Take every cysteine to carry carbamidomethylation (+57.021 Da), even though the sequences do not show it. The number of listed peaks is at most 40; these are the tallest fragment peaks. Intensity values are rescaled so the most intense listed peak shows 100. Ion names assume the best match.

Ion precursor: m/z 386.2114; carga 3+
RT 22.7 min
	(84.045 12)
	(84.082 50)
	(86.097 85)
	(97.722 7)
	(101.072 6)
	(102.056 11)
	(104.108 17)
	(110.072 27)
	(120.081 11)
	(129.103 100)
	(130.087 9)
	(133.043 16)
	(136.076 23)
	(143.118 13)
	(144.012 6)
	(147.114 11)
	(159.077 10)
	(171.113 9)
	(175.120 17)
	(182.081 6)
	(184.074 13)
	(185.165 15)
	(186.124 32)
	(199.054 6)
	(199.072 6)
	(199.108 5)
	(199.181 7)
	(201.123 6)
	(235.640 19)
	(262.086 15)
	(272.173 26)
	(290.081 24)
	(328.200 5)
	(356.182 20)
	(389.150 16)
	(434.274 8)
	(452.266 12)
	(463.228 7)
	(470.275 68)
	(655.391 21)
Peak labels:
| m/z | ion |
|---|---|
| 84.045 | immonium E-H2O |
| 84.082 | immonium K-NH3 |
| 86.097 | immonium L/I |
| 102.056 | immonium E |
| 133.043 | a1 |
| 143.118 | internal-IG-CO |
| 171.113 | internal-IG |
| 175.120 | y1 |
| 186.124 | internal-GK |
| 199.108 | internal-PT |
| 235.640 | y4++ |
| 262.086 | a2 |
| 272.173 | y2 |
| 290.081 | b2 |
| 328.200 | y6++ |
| 389.150 | b3 |
| 434.274 | y8++ |
| 452.266 | y4-H2O |
| 470.275 | y4 |
| 655.391 | y6 |
Top hit: CEVIGKPTPR - 0.99
Mods: only the fixed ones | Chemical formula: C49H85N15O15S | Calculated mass: 1155.6070 Da | Precursor mass error: +4.6 ppm | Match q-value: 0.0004 | Taxon: Nematostella vectensis | Precursor neutral mass: 1155.612 Da | Peptide ends: one end was not made by the enzyme | Residues whose order the peaks leave open: C1-E2, G5-K6, P7-T8

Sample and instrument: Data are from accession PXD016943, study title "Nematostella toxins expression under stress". Origin (species): Nematostella vectensis. Conditions of this sample: material: whole polyps (3 females pooled); strain: North Carolina population; treatment: control (20 °C, normal conditions). Digestion: trypsin. Instrument used: Q Exactive. Fragmentation used: HCD.